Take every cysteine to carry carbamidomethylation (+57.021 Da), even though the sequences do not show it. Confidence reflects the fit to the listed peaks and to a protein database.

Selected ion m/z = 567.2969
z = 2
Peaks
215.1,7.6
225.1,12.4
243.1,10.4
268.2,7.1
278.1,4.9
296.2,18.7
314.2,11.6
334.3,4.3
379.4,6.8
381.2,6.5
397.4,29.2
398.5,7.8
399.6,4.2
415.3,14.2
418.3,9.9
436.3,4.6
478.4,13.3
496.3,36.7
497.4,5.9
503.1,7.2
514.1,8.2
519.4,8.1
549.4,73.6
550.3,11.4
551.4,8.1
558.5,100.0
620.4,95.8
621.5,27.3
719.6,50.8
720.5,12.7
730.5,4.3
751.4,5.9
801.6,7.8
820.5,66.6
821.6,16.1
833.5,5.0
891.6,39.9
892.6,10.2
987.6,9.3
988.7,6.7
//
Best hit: (+26.02)-ESATVTCLVK
Estimated confidence: 70%
Observed mass: 1132.579 Da
Assigned peaks: 519.4 = y(4) | 620.4 = y(5) +T | 719.6 = y(6) +V | 820.5 = y(7) +T | 891.6 = y(8) +A | 243.1 = b(2) +(+26.02)-ES | 314.2 = b(3) +A | 415.3 = b(4) +T | 987.6 = b(9) | 225.1 = b(2)-H2O | 296.2 = b(3)-H2O | 397.4 = b(4)-H2O | 496.3 = b(5)-H2O | 215.1 = a(2) | 558.5 = precursor-H2O 2+ | 398.5 = b(4)-H2O 13C | 497.4 = b(5)-H2O 13C | 621.5 = y(5) 13C | 720.5 = y(6) 13C | 821.6 = y(7) 13C | 892.6 = y(8) 13C | 988.7 = b(9) 13C

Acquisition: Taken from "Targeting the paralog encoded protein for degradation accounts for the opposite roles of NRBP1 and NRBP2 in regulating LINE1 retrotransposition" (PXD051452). The sample was taken from Homo sapiens. Experimental condition: strain: MCF-7; material: cells; extract: immunoprecipitate, in-gel trypsin digest. Digestion: trypsin. Fragment m/z values are accurate only to about 0.5.